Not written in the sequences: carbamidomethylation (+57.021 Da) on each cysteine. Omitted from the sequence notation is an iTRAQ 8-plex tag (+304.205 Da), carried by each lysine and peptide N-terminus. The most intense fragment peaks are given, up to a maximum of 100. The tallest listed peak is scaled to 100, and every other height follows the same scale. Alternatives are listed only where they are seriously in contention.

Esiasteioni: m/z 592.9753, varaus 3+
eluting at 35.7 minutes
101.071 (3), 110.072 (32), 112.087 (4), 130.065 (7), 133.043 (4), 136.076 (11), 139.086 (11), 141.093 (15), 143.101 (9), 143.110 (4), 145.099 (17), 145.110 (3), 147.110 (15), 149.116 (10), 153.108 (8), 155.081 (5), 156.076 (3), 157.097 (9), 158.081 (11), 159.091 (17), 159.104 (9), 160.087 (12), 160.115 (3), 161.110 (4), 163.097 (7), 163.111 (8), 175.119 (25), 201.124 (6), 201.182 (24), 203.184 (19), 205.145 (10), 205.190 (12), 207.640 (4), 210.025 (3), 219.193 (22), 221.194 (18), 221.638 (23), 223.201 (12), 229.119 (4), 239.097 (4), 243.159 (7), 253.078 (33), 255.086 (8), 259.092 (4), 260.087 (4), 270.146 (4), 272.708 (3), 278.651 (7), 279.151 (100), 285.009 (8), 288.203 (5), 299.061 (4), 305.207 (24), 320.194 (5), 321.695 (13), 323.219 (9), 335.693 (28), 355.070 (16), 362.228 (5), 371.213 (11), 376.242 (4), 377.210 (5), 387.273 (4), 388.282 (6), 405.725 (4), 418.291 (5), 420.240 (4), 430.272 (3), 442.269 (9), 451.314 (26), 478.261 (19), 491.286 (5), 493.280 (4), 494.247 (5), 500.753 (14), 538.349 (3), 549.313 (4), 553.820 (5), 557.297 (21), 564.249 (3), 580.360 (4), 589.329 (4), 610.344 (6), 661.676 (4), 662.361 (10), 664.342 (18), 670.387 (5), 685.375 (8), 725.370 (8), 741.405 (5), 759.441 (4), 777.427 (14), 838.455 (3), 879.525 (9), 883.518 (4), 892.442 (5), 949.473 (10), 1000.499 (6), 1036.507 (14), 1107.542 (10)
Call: HDLASGDLWTTTR [0.99]
Chemical formula: C70[13C]7H121N22[15N]O25 | Backbone bonds with an ion: 11 of 12 | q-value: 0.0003 | Protein: glutathione transferase (C7M84_014459, A0A3R7NV20) | Location: 75-87 | Species: Penaeus vannamei | Precursor neutral mass: 1775.904 Da
Labelled peaks:
| m/z | ion |
|---|---|
| 110.072 | immonium H |
| 112.087 | immonium R-NH3 |
| 159.091 | immonium W |
| 175.119 | y1 |
| 221.638 | b1++ |
| 260.087 | internal SGD |
| 270.146 | b2-H2O++ |
| 279.151 | b2++ |
| 335.693 | b3++ |
| 371.213 | b4++ |
| 377.210 | y3 |
| 405.725 | b5-H2O++ |
| 442.269 | b1 |
| 478.261 | y4 |
| 500.753 | b7++ |
| 557.297 | b2 |
| 664.342 | y5 |
| 670.387 | b3 |
| 777.427 | y6 |
| 892.442 | y7 |
| 949.473 | y8 |
| 1000.499 | b7 |
| 1036.507 | y9 |
| 1107.542 | y10 |

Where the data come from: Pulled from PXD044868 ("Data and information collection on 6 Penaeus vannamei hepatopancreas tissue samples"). Source organism: Penaeus vannamei. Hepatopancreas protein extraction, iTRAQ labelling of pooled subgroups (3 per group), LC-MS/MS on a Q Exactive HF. Experimental condition: material: hepatopancreas; treatment: white spot syndrome virus infection; time: 12 h post infection. Digestion enzyme: trypsin. For these measurements the instrument was Q Exactive HF.